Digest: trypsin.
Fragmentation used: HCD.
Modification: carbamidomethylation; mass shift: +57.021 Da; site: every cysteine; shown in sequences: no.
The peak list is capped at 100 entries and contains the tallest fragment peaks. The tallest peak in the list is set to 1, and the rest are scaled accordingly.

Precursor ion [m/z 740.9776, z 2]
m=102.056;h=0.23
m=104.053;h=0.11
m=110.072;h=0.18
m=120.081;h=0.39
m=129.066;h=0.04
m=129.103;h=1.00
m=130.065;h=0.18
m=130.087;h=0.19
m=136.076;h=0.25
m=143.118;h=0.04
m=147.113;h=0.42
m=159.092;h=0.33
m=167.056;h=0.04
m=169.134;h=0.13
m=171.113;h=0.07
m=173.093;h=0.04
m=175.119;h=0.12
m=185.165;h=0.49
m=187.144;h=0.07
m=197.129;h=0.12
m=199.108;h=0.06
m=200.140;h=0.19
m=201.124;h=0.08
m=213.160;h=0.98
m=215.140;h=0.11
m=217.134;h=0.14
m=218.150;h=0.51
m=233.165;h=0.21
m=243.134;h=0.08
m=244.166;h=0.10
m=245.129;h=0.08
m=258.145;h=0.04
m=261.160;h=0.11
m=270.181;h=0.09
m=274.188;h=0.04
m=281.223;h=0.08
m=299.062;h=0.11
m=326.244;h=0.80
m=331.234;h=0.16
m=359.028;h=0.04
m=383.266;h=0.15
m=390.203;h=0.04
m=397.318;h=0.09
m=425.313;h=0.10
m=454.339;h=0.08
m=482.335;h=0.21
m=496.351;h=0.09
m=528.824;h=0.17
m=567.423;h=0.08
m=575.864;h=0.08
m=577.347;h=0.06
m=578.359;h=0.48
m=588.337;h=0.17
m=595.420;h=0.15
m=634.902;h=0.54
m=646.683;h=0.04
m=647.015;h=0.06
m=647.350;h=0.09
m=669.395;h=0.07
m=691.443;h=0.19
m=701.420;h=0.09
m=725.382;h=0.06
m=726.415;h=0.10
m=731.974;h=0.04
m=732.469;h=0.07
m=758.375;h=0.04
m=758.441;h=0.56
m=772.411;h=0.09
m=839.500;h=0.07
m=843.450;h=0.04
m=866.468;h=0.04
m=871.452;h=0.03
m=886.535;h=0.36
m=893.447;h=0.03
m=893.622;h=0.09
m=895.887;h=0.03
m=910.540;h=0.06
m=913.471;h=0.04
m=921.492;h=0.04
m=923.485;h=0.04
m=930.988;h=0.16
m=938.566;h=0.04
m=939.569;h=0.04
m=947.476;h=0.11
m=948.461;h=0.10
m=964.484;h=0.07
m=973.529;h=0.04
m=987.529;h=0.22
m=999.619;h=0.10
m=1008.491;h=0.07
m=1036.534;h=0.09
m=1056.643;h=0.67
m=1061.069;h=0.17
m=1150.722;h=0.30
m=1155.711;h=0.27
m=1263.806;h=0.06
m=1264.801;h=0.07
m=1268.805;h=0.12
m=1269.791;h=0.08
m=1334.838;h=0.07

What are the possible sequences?
VLLVGLKGLGAEIAK
Match probability: 99%

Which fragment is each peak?
129.103 [y1-H2O] | 213.160 [b2] | 326.244 [b3] | 1056.643 [y11] | 758.441 [y8] | 634.902 [y13++] | 218.150 [y2] | 185.165 [a2] | 578.359 [y12++] | 147.113 [y1] | 886.535 [y9] | 1150.722 [b12] | 1155.711 [y12] | 102.056 [E immonium] | 482.335 [b5] | 130.087 [y1-NH3] | 691.443 [y14++] | 200.140 [y2-H2O] | 588.337 [y6] | 528.824 [y11++] | 331.234 [y3] | 383.266 [internal LLVG] | 595.420 [b6] | 1268.805 [y13] | 215.140 [internal EI-CO] | 999.619 [y10] | 425.313 [b4] | 701.420 [y7] | 397.318 [a4] | 270.181 [internal LVG] | 893.622 [b9] | 575.864 [b12++] | 567.423 [a6] | 243.134 [internal EI] | 454.339 [a5] | 201.124 [y2-NH3] | 1264.801 [b13 M+1] | 1334.838 [b14] | 732.469 [prec-NH3++] | 171.113 [internal GL] | 1263.806 [b13] | 129.066 [internal GA] | 143.118 [internal GL-CO] | 731.974 [prec-H2O++]

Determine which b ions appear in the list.
b2, b3, b4, b5, b6, b9, b12, b13 and b14.

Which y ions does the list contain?
y1, y2, y3, y6, y7, y8, y9, y10, y11, y12, y13 and y14.